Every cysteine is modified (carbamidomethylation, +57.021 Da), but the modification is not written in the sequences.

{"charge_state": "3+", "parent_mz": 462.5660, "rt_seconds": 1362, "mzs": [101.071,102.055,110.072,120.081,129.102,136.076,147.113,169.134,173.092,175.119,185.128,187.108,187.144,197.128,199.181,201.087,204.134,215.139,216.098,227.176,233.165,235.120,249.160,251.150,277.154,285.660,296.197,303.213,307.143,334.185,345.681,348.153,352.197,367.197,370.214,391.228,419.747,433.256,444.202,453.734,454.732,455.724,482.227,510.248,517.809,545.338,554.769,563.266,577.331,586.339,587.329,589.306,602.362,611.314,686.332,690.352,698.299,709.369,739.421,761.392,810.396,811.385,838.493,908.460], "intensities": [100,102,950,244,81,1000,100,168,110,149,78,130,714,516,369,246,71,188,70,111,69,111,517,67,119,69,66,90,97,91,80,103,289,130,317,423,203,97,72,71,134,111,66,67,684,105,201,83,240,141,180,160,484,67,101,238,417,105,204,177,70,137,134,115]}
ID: YLAEFATGNDRK isolated at M+1
Confidence in the match: 90%
Share of listed intensity explained: 28% | Backbone bonds with an ion: 8 of 11 | Residues the ladder does not order: A3-E4, G8-D10
Matched peaks: Y immonium at 136.076, a2 at 249.160, F immonium at 120.081, y6 at 690.352, y10++ at 554.769, y7 at 761.392, y5 at 589.306, y8++ at 454.732, b2 at 277.154, y8 at 908.460, internal-AEF at 348.153, E immonium at 102.055, y1 at 147.113, y2 at 303.213, y1-H2O at 129.102, y6++ at 345.681, y11++ at 611.314, y9-H2O++ at 510.248

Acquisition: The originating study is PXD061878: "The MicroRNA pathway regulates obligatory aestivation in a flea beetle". organism=Psylliodes chrysocephalus. The sample: material: whole body, adult females (pool of 4). Proteins were proteolysed with trypsin. The spectra come from Q Exactive, and fragmentation was by HCD.